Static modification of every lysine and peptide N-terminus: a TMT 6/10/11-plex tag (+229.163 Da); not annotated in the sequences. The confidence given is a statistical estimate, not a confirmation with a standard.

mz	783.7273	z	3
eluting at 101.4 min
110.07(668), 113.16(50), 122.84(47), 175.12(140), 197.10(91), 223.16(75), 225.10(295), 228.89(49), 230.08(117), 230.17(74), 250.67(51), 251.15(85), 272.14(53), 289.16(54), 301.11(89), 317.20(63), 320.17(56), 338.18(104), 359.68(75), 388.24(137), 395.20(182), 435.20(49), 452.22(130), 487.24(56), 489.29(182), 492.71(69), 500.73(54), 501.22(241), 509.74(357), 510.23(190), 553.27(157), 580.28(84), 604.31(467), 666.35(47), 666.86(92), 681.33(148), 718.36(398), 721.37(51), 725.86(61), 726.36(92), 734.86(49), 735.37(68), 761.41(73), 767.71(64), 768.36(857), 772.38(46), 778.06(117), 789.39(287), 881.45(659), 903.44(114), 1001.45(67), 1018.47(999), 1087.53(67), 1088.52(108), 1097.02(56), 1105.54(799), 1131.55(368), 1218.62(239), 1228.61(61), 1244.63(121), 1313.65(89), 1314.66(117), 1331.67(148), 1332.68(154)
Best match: SATDNANDLISHLSTQYNR (almost certain)
Calculated mass: 2348.1560 Da
Mass error: +1.8 ppm
Matched intensity: 82%
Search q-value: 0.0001
Source protein: ATP synthase gamma chain (atpG, A0AAX0K471)
Protein positions: 268-286
Protein's organism: Lacticaseibacillus rhamnosus
Neutral mass: 2348.160 Da
Order not shown by the fragments: none
Labelled peaks:
110.07 imm H
175.12 y1
197.10 int. SH-CO
223.16 int. HL-CO
225.10 int. SH
230.08 int. DN
230.17 intact tag
251.15 int. HL
272.14 y2-NH3
289.16 y2
301.11 int. DNA
317.20 b1
320.17 int. ISH-H2O
338.18 int. ISH
388.24 b2
435.20 y3-NH3
452.22 y3
489.29 b3
553.27 y9 2+
580.28 y4
604.31 b4
681.33 y5
718.36 b5
725.86 b12-H2O 2+
726.36 b12-H2O 2+ isotope
734.86 b12 2+
735.37 b12 2+ isotope
768.36 y6
778.06 precursor-NH3 3+
789.39 b6
881.45 y7
903.44 b7
1018.47 b8
1087.53 y9-H2O
1088.52 y9-NH3
1105.54 y9
1131.55 b9
1218.62 y10
1244.63 b10
1313.65 b11-H2O
1314.66 b11-H2O isotope
1331.67 b11
1332.68 b11 isotope

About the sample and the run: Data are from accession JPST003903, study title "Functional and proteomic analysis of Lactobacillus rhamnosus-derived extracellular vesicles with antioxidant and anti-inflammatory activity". The sample comes from Lacticaseibacillus rhamnosus. Sample details: strain: BS-Pro-8 (KCTC 15876BP); material: bacterial vesicles (extracellular vesicles and cell-derived vesicles, pooled); method: TMT 6-plex, nano-LC C18, Orbitrap Exploris 480; tmt channels: extracellular vesicles and cell-derived vesicles. Proteolysis was carried out with trypsin. Spectra were acquired by HCD fragmentation.